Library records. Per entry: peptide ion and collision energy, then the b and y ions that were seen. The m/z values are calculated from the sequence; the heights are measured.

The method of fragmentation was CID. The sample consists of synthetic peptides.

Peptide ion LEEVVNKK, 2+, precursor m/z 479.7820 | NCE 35
147.113 2 y1
243.134 42 b2
275.208 3 y2
358.719 16 y6 2+
372.177 16 b3
389.251 12 y3
406.729 1 b7 2+
423.240 20 y7 2+
471.245 32 b4
488.319 18 y4
570.313 8 b5
587.388 27 y5
684.356 2 b6
716.430 100 y6
812.451 3 b7
845.473 10 y7

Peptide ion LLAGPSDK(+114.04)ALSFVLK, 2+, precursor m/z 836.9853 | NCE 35
260.197 6 y2
298.213 1 b3
355.234 2 b4
359.265 6 y3
452.287 1 b5
506.334 12 y4
510.316 1 y8 2+
539.319 2 b6
540.806 1 b10 2+
593.366 29 y5
611.346 4 y10 2+
654.346 5 b7
657.856 3 b12 2+
659.872 53 y11 2+
688.383 72 y12 2+
706.450 18 y6
707.390 8 b13 2+
723.901 100 y13 2+
763.932 4 b14 2+
777.487 18 y7
780.443 27 y14 2+
896.484 7 b8
967.521 6 b9
1019.625 18 y8
1080.605 14 b10
1134.652 9 y9
1167.637 5 b11
1221.684 5 y10
1314.705 5 b12
1318.737 17 y11
1375.758 11 y12
1413.774 9 b13
1446.795 9 y13
1526.858 5 b14

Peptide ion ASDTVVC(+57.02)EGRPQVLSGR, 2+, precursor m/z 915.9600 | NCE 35
319.172 2 y3
375.151 2 b4
432.257 3 y4
456.772 4 y8 2+
474.219 2 b5
485.283 10 y9 2+
531.325 2 y5
549.804 2 y10 2+
629.820 2 y11 2+
659.383 1 y6
679.354 3 y12 2+
700.335 2 b13 2+
728.888 3 y13 2+
733.319 2 b7
756.436 31 y7
779.412 100 y14 2+
828.904 4 b16 2+
836.925 7 y15 2+
862.361 4 b8
880.441 2 y16 2+
969.559 9 y9
1075.484 13 b10
1098.601 1 y10
1300.595 2 b12
1399.663 3 b13
1512.748 3 b14
1656.801 3 b16

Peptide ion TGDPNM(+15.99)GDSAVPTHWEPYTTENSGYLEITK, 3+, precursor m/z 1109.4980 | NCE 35
361.245 2 y3
485.199 2 b5
490.287 3 y4
577.290 1 y10 2+
603.371 4 y5
632.234 3 b6
678.338 1 y12 2+
689.256 4 b7
759.870 2 y13 2+
766.435 4 y6
791.833 2 b15 2+
804.283 7 b8
808.396 22 y14 2+
823.456 7 y7
856.354 13 b16 2+
872.917 2 y15 2+
891.315 4 b9
904.881 3 b17 2+
910.488 8 y8
962.352 7 b10
965.957 3 y16 2+
986.413 9 b18 2+
1024.531 14 y9
1034.487 9 y17 2+
1036.936 8 b19 2+
1061.420 50 b11
1085.010 4 y18 2+
1087.460 16 b20 2+
1133.537 100 y19 2+
1151.981 2 b21 2+
1153.573 9 y10
1158.473 2 b12
1183.071 15 y20 2+
1209.003 2 b22 2+
1218.589 9 y21 2+
1252.519 5 b23 2+
1254.621 12 y11
1259.521 2 b13
1262.106 24 y22 2+
1281.030 1 b24 2+
1319.619 6 y23 2+
1348.130 21 y24 2+
1355.669 12 y12
1362.561 5 b25 2+
1396.580 4 b14
1419.103 2 b26 2+
1421.647 9 y25 2+
1478.669 6 y26 2+
1483.625 3 b27 2+
1518.732 4 y13
1527.195 8 y27 2+
1540.167 2 b28 2+
1582.659 2 b15
1590.691 2 b29 2+
1615.785 42 y14
1711.702 9 b16
1744.828 8 y15
1930.907 3 y16

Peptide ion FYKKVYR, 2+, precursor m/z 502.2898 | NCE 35
175.119 40 y1
283.176 45 y4 2+
284.168 9 b4 2+
311.139 11 b2
338.182 29 y2
347.224 55 y5 2+
415.234 15 b6 2+
428.756 37 y6 2+
437.251 54 y3
439.234 7 b3
565.346 100 y4
567.329 7 b4
666.397 7 b5
693.441 70 y5
829.461 32 b6
856.504 4 y6

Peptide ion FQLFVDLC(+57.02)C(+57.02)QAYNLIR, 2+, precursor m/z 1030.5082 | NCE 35
389.218 14 b3
401.287 10 y3
515.330 38 y4
536.287 14 b4
635.355 14 b5
678.393 43 y5
713.334 10 y11 2+
749.430 29 y6
750.382 14 b6
762.869 10 y12 2+
836.403 19 y13 2+
863.466 48 b7
877.489 19 y7
892.945 24 y14 2+
956.974 48 y15 2+
1037.520 24 y8
1183.527 5 b9
1197.550 100 y9
1310.634 33 y10
1311.586 33 b10
1382.623 19 b11
1425.661 90 y11
1524.730 38 y12
1545.687 19 b12
1671.798 19 y13
1772.813 10 b14
1885.898 14 b15

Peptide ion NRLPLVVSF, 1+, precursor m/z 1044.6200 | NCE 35
352.187 2 y3
384.235 19 b3
451.255 2 y4
481.288 3 b4
564.339 2 y5
594.372 17 b5
661.392 31 y6
693.441 26 b6
774.476 19 y7
792.509 37 b7
879.541 100 b8
930.577 19 y8

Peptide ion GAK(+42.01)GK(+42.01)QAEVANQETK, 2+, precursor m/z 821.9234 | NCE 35
248.160 4 y2
299.171 17 b3
356.193 6 b4
363.201 6 b7 2+
377.203 9 y3
427.722 2 b8 2+
505.262 13 y4
512.775 2 b10 2+
526.298 32 b5
559.278 1 y10 2+
619.305 58 y5
633.826 4 b12 2+
644.331 3 y11 2+
654.357 22 b6
672.841 6 y12 2+
690.342 100 y6
698.347 1 b13 2+
725.394 23 b7
748.871 7 b14 2+
757.894 75 y13 2+
789.410 63 y7
793.413 9 y14 2+
854.437 27 b8
918.453 51 y8
953.505 56 b9
989.490 73 y9
1024.542 37 b10
1117.548 59 y10
1138.585 13 b11
1266.644 16 b12
1287.654 9 y11
1344.675 52 y12
1395.686 14 b13
1496.734 9 b14

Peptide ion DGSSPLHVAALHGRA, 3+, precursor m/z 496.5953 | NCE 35
173.056 6 b2
220.622 13 y4 2+
246.156 2 y2
260.088 4 b3
277.164 6 y5 2+
303.178 15 y3
312.682 6 y6 2+
347.120 7 b4
348.201 9 y7 2+
397.196 10 b8 2+
432.714 4 b9 2+
440.236 38 y4
444.173 4 b5
466.265 43 y9 2+
468.233 22 b10 2+
522.807 7 y10 2+
524.775 2 b11 2+
553.320 12 y5
557.257 7 b6
571.333 100 y11 2+
593.304 12 b12 2+
614.849 49 y12 2+
621.815 9 b13 2+
624.358 16 y6
658.365 53 y13 2+
686.876 17 y14 2+
694.315 5 b7
695.395 14 y7
699.865 16 b14 2+
793.384 2 b8
794.463 5 y8
864.421 2 b9
931.522 1 y9
935.458 4 b10
1048.542 2 b11

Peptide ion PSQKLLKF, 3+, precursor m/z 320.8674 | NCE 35
166.086 14 y1
185.092 4 b2
221.126 2 b4 2+
260.678 33 y4 2+
277.668 17 b5 2+
294.181 7 y2
313.151 4 b3
388.755 5 y6 2+
398.258 29 b7 2+
407.265 100 y3
432.271 84 y7 2+
441.246 15 b4
520.349 9 y4
554.330 1 b5
648.444 1 y5
667.414 1 b6